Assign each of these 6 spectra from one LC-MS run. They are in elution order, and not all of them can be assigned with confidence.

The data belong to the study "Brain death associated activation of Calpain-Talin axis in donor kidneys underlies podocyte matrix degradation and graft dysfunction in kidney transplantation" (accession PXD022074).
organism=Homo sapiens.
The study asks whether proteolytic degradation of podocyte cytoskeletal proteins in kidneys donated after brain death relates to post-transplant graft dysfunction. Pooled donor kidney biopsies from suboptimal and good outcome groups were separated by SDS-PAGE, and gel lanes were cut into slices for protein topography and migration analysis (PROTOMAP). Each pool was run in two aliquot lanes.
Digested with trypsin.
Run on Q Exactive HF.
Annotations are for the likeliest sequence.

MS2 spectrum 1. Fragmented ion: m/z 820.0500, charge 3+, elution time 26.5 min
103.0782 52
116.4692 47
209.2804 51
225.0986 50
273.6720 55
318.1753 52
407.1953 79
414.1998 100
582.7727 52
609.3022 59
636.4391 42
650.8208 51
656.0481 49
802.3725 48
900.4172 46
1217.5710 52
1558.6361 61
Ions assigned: no assignments
Proposed peptide: unassigned

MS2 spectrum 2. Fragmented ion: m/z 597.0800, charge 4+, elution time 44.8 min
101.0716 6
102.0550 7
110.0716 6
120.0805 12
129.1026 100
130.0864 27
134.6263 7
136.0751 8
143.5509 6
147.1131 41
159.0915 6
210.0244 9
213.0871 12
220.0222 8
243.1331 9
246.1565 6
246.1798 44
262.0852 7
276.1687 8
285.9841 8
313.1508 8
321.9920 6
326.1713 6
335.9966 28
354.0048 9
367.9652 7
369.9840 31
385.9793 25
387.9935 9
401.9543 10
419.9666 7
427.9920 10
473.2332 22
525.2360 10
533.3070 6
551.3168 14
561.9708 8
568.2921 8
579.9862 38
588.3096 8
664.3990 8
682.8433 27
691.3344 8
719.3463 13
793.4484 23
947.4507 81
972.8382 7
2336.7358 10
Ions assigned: no assignments
Proposed peptide: unassigned

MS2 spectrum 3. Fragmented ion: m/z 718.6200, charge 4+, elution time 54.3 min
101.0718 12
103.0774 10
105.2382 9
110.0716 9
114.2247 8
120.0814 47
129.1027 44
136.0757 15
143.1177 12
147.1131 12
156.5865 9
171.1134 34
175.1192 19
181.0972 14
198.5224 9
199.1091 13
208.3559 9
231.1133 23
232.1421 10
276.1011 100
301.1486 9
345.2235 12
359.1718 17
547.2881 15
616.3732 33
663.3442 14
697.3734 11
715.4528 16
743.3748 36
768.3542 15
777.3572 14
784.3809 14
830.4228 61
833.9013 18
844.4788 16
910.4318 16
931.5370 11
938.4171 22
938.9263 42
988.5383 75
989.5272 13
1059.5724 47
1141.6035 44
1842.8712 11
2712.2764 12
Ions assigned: no assignments
Proposed peptide: no confident match

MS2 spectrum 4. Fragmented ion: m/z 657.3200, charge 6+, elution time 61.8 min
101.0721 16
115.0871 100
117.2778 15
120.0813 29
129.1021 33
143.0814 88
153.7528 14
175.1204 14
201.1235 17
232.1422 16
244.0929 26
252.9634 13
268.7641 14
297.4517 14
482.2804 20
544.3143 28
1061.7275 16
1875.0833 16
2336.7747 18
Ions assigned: no assignments
Proposed peptide: no peptide assigned

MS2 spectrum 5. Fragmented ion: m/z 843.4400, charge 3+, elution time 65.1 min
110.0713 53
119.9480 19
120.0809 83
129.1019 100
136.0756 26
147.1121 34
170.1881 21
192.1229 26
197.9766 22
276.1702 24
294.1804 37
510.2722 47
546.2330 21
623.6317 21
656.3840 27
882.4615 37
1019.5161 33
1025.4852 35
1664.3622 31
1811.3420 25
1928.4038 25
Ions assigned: no assignments
Proposed peptide: unknown

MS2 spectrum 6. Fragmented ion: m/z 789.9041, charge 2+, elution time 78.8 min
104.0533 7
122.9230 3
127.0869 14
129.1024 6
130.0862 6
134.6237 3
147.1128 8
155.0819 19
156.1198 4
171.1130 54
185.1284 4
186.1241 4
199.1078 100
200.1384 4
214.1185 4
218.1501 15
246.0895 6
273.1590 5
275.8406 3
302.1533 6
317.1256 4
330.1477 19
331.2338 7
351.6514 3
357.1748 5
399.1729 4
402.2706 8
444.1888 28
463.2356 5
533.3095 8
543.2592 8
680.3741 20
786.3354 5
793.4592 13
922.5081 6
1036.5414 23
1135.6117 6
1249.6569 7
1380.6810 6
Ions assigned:
y1 +K 147.1128
y7 922.5081
y10 +AAA 1135.6117
y11 +N 1249.6569
b3 +[-17.0265]-QAF 330.1477
b4 +N 444.1888
y1-H2O 129.1024
y1-NH3 130.0862
a2 155.0819
a3 302.1533
int AAA 214.1185
imm. M 104.0533
Proposed peptide: [-17.0265]-QAFNAAAVVHHM[+15.9949]RK (about even)